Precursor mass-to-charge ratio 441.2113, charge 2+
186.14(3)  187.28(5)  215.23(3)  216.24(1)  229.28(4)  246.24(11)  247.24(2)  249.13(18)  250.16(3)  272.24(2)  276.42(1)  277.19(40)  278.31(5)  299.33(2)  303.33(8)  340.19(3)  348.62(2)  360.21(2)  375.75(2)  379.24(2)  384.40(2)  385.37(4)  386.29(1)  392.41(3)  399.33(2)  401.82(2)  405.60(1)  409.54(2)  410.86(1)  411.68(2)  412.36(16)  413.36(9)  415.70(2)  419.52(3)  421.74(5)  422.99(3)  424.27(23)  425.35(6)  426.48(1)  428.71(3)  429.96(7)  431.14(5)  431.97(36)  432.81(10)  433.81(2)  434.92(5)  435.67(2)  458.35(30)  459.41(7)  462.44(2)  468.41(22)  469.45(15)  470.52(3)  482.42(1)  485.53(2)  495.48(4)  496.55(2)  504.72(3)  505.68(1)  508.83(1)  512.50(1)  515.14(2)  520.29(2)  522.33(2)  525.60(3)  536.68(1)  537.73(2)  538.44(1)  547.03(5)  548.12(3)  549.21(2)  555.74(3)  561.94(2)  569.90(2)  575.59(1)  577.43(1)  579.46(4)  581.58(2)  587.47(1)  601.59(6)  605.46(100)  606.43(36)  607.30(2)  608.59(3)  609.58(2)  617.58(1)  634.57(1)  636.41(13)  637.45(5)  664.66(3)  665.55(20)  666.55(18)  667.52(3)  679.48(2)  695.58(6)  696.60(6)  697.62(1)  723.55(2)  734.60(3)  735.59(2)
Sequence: FEFPDAR, 0.70 or other, 0.30
Neutral mass: 880.408 Da
Labelled peaks: y5 605.46, b2 277.19, y5 isotope 606.43, prec-18^2+ 431.97, y4 458.35, b3 424.27, a2 249.13, b5 636.41, y2 246.24, y5^2+ 303.33, y4 isotope 459.41, b3 isotope 425.35, b5 isotope 637.45

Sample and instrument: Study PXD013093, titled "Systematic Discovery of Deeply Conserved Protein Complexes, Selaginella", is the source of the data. Sample organism: Selaginella moellendorffii. Experimental condition: run type: fraction series; material: green tissue; extract: native protein extract, size exclusion chromatography; fraction: SEC fraction 20. The sample was digested using trypsin. The measurements were made on Orbitrap Fusion Lumos. Expect fragment mass errors of up to 0.5 m/z.